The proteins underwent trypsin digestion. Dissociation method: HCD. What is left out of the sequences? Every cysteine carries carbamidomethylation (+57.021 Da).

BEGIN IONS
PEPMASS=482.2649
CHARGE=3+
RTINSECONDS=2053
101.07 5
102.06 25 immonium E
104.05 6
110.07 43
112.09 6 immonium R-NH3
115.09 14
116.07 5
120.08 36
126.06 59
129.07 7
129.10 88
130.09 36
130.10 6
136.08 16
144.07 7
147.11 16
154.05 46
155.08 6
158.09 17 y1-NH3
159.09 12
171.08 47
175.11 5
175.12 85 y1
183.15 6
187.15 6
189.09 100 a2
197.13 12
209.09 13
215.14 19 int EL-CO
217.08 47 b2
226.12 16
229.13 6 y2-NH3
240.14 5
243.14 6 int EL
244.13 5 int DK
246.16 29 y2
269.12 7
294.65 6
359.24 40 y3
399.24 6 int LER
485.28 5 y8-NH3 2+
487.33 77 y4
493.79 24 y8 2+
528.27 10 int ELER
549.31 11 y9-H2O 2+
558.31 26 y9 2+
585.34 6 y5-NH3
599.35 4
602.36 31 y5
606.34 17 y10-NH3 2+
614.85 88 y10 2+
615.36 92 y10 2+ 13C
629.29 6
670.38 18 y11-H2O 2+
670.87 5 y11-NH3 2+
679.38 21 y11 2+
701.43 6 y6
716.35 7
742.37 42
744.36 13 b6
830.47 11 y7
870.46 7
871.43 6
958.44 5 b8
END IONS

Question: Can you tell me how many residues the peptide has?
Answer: Number of residues: 12.

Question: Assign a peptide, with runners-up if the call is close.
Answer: SELEREVDKLAR
Confidence: 99%
Not ruled out: none

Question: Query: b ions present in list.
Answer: b2, b6 and b8.

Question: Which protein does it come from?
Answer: Transcription factor MafF (MAFF, Q9ULX9), residues 84 to 95.

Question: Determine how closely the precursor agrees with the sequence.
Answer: The computed m/z is 482.2633; the error is therefore +3.3 ppm.

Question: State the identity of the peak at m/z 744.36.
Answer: m/z 744.36 represents b6, namely the first 6 residues (SELERE), charge 1+.